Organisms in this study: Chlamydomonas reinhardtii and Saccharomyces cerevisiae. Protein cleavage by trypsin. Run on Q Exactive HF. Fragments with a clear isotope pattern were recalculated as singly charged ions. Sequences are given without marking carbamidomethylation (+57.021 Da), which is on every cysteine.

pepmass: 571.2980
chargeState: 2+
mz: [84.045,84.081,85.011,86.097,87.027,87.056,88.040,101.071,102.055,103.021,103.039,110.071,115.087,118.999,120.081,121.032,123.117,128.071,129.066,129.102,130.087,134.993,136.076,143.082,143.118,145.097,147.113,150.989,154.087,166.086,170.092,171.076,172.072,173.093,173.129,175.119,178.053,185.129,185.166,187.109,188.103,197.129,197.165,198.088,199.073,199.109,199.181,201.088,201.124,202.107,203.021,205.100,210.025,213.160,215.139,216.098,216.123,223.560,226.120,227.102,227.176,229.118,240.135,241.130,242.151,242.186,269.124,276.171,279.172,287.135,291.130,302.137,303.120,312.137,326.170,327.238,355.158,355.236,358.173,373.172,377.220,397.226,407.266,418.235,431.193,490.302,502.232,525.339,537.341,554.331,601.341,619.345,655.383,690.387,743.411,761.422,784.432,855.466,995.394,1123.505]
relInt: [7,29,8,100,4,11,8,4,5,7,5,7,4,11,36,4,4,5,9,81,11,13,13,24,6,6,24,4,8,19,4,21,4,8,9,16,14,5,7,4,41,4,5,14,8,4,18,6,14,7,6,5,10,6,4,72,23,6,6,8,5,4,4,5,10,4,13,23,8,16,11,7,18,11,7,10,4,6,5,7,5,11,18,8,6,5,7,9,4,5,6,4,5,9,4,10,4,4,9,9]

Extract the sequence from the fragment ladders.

At charge 2+, a precursor m/z of 571.2980 gives a neutral mass of 1140.581 Da.

y series read C-terminus first; origin at water plus a proton (19.018):
y1 166.086: +147.068 = F
y2 279.172: +113.086 = L/I
y3 407.266: +128.094 = K
y4 554.331: +147.065 = F
y5 655.383: +101.052 = T
y6 784.432: +129.049 = E
y7 855.466: +71.034 = A
The last y ion falls 286.12 short of MH+, which corresponds to unidentified residues

b-ion ladder, read starting at the N-terminus, from a single proton (1.007):
b2 216.098: +215.091 = a gap that fits N + T, or Q + S (order open)
b3 287.135: +71.037 = A
b4 358.173: +71.038 = A

The steps fix {215.091}AAETFKLF, where a mass stands for residues that they leave open. Any L could be I.

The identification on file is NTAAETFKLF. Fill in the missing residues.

- NT: calculated 215.091, observed 215.091
Peptide mass: 1140.582 Da (calculated).

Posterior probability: 99%
Ion assignments: imm(E-H2O) 84.05; imm(K-NH3) 84.08; imm(L/I) 86.10; a1 87.06; imm(E) 102.06; imm(F) 120.08; y1 166.09; a2 188.10; b2-H2O 198.09; b2-NH3 199.07; b2 216.10; b3-H2O 269.12; y2 279.17; b3 287.14; int AET 302.14; b4 358.17; int TAAE 373.17; int TFK 377.22; y3 407.27; int TFKL 490.30; y4 554.33; y5 655.38; y6 784.43; y7 855.47